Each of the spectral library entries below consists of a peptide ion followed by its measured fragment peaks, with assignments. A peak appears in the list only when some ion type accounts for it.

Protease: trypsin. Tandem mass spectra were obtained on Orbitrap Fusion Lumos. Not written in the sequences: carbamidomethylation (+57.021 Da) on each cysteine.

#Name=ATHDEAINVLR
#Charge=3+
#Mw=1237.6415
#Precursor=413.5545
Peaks
110.071 ... 227 immonium H
158.092 ... 60 y1-NH3
175.119 ... 379 y1
186.123 ... 122 int(NV-CO)
214.118 ... 84 int(NV)
253.093 ... 151 int(HD)
271.175 ... 175 y2-NH3
288.202 ... 326 y2
310.149 ... 88 b3
382.135 ... 82 int(HDE)
387.271 ... 272 y3
425.176 ... 190 b4
453.174 ... 133 int(HDEA)
484.287 ... 282 y4-NH3
501.313 ... 1000 y4
526.225 ... 72 a5
536.209 ... 79 b5-H2O
554.220 ... 406 b5
597.260 ... 99 a6
597.371 ... 69 y5-NH3
607.245 ... 129 b6-H2O
625.255 ... 560 b6
Certainty: 99%